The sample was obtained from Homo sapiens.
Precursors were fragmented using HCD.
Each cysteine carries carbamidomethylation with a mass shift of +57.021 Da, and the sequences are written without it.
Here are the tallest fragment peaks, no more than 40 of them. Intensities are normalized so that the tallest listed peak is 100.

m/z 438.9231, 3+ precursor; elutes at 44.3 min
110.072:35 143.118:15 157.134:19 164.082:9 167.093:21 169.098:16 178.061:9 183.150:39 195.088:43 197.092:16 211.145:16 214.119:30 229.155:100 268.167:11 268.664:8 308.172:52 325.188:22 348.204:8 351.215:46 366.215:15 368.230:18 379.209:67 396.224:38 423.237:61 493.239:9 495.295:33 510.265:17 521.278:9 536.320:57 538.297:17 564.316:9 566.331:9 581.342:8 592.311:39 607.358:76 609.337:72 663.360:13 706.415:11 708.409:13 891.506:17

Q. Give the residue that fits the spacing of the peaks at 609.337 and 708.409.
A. The gap amounts to 99.072; the matching residue is valine (V) at residue mass 99.068.

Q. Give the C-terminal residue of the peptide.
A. Leucine or isoleucine (L/I).

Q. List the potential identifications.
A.
  VNPLGGAVALGHPL | 0.99

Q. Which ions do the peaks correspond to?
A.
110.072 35 imm(H)
143.118 15 n/a
157.134 19 n/a
164.082 9 n/a
167.093 21 internal-GH-CO
169.098 16 n/a
178.061 9 n/a
183.150 39 n/a
195.088 43 internal-GH
197.092 16 b2-NH3
211.145 16 y2-H2O
214.119 30 b2
229.155 100 y2
268.167 11 internal-PLG
268.664 8 y5²⁺
308.172 52 internal-LGH
325.188 22 internal-NPL
348.204 8 y3-H2O
351.215 46 n/a
366.215 15 y3
368.230 18 n/a
379.209 67 internal-ALGH
396.224 38 internal-PLGGA
423.237 61 y4
493.239 9 n/a
495.295 33 internal-PLGGAV
510.265 17 n/a
521.278 9 b6-NH3
536.320 57 y5
538.297 17 b6
564.316 9 n/a
566.331 9 n/a
581.342 8 a7
592.311 39 b7-NH3
607.358 76 y6
609.337 72 b7
663.360 13 n/a
706.415 11 n/a
708.409 13 b8
891.506 17 y10

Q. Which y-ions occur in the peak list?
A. y2, y3, y4, y5, y6 and y10.

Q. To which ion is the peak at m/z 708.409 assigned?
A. m/z 708.409 is labelled b8, which refers to the first 8 residues (VNPLGGAV), charge 1+.